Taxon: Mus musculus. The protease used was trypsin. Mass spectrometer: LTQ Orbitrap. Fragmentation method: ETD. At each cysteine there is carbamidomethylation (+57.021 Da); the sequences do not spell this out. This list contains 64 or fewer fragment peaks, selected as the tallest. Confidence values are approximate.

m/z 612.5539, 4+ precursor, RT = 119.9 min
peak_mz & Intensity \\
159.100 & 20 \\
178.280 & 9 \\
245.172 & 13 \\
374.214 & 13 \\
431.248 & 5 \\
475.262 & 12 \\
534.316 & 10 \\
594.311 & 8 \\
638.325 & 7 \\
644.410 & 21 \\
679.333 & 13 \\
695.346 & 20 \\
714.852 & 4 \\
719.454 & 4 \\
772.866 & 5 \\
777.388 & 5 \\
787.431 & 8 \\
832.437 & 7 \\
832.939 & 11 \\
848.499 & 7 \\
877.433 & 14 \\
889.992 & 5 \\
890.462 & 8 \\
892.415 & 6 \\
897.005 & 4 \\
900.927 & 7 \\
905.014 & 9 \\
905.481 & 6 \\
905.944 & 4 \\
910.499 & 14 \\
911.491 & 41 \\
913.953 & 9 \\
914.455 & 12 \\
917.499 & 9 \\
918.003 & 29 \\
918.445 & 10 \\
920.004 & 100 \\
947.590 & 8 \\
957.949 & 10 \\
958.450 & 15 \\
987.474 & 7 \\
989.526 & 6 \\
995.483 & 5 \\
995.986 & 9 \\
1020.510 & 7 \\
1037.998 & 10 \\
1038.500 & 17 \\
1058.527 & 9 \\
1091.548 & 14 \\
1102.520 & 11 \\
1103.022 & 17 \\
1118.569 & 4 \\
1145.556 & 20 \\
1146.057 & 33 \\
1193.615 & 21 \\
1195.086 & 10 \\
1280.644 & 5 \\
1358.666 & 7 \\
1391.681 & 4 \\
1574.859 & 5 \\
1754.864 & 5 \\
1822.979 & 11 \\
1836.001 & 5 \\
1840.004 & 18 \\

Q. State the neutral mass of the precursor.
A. The expression (m/z − 1.00728) × 4 evaluates to 2446.186 Da.

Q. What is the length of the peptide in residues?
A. The peptide has 21 residues.

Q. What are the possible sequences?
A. ARETYGLPDAMPASWHNLVYR
Posterior probability: 99%

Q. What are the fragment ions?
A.
- c20++ 13C, 1146.06
- z1, 159.10
- c6, 695.35
- c20++, 1145.56
- z18++ 13C, 1038.50
- z19++ 13C, 1103.02
- c17++ 13C, 958.45
- c10, 1091.55
- z15++, 877.43
- c3, 374.21
- c2, 245.17
- z11++, 679.33
- c4, 475.26
- z19++, 1102.52
- z4, 534.32
- z18++, 1038.00
- c17++, 957.95
- z8, 1058.53
- c9, 1020.51
- z11+H, 1358.67
- z17++, 987.47
- c16++, 900.93
- c5, 638.33
- c8, 905.48
- z15+H, 1754.86
- z12++, 714.85
- z16++, 905.94

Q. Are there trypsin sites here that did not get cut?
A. 1 found, after R2.

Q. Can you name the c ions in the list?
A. c2, c3, c4, c5, c6, c8, c9, c10, c16, c17 and c20.